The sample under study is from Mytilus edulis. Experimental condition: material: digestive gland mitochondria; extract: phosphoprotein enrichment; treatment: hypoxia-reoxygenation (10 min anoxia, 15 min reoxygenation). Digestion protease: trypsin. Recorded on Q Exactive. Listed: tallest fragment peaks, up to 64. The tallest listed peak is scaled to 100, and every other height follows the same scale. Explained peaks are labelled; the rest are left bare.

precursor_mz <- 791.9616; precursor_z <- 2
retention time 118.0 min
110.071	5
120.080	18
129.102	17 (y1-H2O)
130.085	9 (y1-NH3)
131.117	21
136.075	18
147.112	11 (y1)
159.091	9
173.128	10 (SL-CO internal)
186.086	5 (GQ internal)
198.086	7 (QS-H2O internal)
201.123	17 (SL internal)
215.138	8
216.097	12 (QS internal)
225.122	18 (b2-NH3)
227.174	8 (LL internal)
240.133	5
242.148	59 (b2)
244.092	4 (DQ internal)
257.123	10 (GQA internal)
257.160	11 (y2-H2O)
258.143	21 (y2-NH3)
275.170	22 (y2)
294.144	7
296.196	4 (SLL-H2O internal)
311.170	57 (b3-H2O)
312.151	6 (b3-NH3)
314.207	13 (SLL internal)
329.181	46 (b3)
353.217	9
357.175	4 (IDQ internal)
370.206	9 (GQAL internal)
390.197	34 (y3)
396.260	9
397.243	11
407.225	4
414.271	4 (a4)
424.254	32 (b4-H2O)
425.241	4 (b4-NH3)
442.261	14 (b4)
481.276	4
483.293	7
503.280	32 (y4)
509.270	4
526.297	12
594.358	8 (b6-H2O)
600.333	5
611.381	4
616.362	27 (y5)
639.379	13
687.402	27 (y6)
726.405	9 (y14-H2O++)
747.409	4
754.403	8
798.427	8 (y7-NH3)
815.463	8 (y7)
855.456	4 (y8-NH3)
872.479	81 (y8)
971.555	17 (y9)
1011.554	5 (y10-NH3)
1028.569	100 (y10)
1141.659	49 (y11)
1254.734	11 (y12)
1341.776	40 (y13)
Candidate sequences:
- LQSLLGVGQALIDQK (confident, 99%)
Chemical formula: C70H123N19O22
Mass error: -0.2 ppm
Backbone bonds with an ion: 13 of 14
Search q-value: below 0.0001
Organism: Mytilus edulis
Order taken from the database: L1-Q2